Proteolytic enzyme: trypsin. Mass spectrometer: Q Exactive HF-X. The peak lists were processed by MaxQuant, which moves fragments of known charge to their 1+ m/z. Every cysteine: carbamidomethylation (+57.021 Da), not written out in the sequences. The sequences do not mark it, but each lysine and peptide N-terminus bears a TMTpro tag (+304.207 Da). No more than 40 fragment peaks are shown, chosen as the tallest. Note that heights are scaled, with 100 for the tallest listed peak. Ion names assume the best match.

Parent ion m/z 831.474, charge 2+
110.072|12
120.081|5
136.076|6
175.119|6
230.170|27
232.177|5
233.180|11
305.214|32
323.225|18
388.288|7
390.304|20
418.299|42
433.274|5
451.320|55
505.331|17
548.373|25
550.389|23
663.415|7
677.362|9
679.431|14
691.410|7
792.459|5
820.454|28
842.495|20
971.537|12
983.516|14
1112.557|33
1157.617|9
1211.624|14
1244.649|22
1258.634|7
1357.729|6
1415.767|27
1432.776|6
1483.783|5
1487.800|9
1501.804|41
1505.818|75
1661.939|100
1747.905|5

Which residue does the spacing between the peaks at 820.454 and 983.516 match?
Gap of 163.062 observed, consistent with residue mass 163.063 for tyrosine (Y).

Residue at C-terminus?
K, that is, lysine.

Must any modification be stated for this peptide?
No, nothing to report.

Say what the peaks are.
[(451.320, "y1"), (550.389, "y2"), (679.431, "y3"), (842.495, "y4"), (971.537, "y5"), (1157.617, "y6"), (1244.649, "y7"), (418.299, "b1"), (505.331, "b2"), (691.410, "b3"), (820.454, "b4"), (983.516, "b5"), (1112.557, "b6"), (1211.624, "b7"), (390.304, "a1"), (663.415, "a3"), (792.459, "a4"), (1661.939, "parent"), (136.076, "immonium Y"), (305.214, "tag ion")]

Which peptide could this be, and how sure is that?
- ISWEYEVK	0.99

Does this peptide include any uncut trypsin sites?
None.

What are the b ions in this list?
b1, b2, b3, b4, b5, b6 and b7.

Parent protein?
Large ribosomal subunit protein mL50 (MRPL50, A0A9F2NQ53), residues 150 to 157.

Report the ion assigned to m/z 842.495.
The peak at m/z 842.495 is y4: the last 4 residues (YEVK), charge 1+.